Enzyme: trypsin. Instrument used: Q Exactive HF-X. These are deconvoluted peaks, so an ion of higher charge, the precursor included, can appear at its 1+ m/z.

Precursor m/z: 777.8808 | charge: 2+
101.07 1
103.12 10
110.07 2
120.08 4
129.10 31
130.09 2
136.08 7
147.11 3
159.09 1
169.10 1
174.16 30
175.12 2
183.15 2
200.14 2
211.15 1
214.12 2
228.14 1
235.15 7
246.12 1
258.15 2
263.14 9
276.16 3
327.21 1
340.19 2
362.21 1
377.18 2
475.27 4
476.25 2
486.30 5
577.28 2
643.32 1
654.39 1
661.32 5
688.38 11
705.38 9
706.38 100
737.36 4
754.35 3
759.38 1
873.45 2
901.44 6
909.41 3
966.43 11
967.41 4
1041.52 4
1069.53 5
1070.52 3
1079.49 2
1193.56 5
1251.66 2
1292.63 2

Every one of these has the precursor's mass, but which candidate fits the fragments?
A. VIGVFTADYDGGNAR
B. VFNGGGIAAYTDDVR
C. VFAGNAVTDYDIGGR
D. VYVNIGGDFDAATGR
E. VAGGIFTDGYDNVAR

Choose D, VYVNIGGDFDAATGR. Per candidate, the matched b and y ions number 1 for A, 1 for B, 1 for C, 10 for D and 4 for E.

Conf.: 0.99
Ions assigned: imm(F) 120.08, imm(Y) 136.08, y1 175.12, a2 235.15, b2 263.14, b3 362.21, y5 475.27, b4 476.25, y7 737.36, y9 909.41, y10 966.43, y12 1193.56, y13 1292.63